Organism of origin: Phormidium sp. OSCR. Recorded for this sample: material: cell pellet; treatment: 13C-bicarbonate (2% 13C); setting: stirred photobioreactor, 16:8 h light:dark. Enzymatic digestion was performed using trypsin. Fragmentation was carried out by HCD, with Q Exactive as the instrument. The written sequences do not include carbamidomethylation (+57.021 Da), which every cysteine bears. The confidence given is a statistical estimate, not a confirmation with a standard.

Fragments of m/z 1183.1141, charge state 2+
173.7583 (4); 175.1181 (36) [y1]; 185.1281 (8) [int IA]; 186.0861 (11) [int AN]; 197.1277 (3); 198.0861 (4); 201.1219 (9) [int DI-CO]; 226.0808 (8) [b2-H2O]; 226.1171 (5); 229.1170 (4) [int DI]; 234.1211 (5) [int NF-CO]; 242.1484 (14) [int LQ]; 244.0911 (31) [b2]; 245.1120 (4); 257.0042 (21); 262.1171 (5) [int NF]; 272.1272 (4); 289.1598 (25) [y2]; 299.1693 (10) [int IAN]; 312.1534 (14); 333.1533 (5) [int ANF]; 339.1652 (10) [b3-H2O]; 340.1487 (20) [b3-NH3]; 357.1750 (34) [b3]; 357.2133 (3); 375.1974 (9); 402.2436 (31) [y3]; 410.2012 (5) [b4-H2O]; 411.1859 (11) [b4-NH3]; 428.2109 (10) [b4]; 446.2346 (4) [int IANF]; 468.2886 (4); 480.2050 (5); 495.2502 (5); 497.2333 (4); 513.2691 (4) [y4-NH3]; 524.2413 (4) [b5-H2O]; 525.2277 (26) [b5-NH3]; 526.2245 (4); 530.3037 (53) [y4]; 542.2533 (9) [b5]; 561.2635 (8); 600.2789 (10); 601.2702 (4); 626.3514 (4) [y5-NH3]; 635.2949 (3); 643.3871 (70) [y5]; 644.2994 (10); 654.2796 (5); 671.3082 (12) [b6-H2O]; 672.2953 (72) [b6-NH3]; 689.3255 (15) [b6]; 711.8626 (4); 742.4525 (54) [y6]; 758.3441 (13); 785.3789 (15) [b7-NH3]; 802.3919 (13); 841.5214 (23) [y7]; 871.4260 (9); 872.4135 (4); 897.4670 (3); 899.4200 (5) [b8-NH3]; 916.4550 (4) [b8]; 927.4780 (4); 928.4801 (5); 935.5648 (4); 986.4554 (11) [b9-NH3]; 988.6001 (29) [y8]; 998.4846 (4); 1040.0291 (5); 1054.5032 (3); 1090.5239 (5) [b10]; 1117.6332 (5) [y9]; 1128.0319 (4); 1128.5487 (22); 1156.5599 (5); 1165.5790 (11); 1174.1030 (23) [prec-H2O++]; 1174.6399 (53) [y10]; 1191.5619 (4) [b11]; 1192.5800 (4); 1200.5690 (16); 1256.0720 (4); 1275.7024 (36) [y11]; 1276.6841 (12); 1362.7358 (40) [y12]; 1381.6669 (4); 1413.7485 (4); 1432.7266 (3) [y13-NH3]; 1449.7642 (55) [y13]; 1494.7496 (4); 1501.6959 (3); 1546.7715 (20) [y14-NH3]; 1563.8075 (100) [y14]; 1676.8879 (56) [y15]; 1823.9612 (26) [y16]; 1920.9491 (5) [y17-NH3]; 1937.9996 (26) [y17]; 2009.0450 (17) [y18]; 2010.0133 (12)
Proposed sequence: QDIANFLNSSTGEFVVLQLNR
Probability: 0.99
Modified residues: none | Molecular formula: C104H165N29O34 | Calculated mass: 2364.2074 Da | Error: +2.7 ppm | Intensity explained: 79%